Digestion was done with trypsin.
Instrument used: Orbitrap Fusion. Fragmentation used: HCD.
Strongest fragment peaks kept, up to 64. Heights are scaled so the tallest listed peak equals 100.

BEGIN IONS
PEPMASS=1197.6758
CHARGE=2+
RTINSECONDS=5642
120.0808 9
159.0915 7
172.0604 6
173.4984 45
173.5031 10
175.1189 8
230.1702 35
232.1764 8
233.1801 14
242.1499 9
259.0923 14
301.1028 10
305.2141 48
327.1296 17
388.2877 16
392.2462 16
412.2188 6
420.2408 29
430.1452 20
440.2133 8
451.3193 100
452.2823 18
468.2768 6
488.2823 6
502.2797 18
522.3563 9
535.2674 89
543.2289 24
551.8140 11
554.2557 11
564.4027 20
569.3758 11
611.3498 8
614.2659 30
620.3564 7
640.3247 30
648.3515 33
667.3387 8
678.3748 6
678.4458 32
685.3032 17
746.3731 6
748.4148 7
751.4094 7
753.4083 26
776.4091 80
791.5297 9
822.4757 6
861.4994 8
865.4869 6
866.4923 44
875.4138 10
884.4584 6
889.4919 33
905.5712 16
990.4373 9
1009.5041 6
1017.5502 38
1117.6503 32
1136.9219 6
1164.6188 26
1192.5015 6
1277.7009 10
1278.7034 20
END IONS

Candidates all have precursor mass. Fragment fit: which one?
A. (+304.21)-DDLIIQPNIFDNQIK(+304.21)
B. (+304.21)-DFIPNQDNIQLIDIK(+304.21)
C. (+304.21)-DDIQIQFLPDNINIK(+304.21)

It's C: (+304.21)-DDIQIQFLPDNINIK(+304.21). Match counts for b and y ions: 5 for A, 3 for B and 14 for C.

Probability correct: 0.99
Ion assignments: y1 451.32, b2 535.27, b4 776.41, intact tag 305.21, b6 1017.55, b3 648.35, b5 889.49, y7 1117.65, y3 678.45, b1 420.24, b7 1164.62, y2 564.40, internal PDN 327.13, y5 905.57, a1 392.25, internal PDNIN 554.26, b8 1277.70, internal IQ 242.15, F immonium 120.08, y4 791.53, internal LPDN 440.21, internal PDNINI 667.34, a5 861.50, a4 748.41, a3 620.36, y12-NH3^2+ 865.49